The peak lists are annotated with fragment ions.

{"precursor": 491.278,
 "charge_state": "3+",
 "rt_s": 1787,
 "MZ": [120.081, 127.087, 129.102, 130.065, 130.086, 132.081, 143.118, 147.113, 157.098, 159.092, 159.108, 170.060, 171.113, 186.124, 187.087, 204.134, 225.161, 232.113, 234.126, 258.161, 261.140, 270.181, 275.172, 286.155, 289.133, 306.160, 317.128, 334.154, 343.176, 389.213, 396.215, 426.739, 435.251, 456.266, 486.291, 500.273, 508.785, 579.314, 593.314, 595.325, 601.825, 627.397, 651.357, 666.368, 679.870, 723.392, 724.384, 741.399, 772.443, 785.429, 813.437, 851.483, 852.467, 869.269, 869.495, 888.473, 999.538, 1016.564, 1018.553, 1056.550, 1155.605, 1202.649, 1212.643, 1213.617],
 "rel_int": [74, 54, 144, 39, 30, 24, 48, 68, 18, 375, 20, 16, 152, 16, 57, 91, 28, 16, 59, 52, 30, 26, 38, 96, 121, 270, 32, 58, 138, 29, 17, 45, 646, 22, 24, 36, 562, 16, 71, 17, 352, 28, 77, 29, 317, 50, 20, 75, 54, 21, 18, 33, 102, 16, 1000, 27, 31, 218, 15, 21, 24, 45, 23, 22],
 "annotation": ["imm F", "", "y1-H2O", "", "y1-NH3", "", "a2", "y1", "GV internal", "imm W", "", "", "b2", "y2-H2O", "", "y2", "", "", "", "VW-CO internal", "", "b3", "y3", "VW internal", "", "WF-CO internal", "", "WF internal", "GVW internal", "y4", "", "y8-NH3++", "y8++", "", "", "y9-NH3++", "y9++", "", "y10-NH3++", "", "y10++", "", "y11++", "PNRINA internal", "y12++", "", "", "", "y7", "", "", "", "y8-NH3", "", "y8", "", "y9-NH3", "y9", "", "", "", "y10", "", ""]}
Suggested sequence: LGVWFPNRINAGK [99%]
Chemical formula: C69H106N20O16 | Backbone bonds with an ion: 10 of 12 | Source protein: Peptidase M16 domain protein (Amuc_0576, B2UPD6) | Species: Akkermansia muciniphila | Measured neutral mass: 1470.812 Da | Order not fixed by the main ion series: N7-I9

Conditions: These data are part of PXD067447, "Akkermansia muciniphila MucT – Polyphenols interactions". Sample origin: Akkermansia muciniphila ATCC BAA-835. Sample details: strain: MucT (ATCC BAA-835); material: cells; medium: basal medium; treatment: vehicle control; time: 12 h. Protease: trypsin. These are HCD spectra acquired on Orbitrap Exploris 480.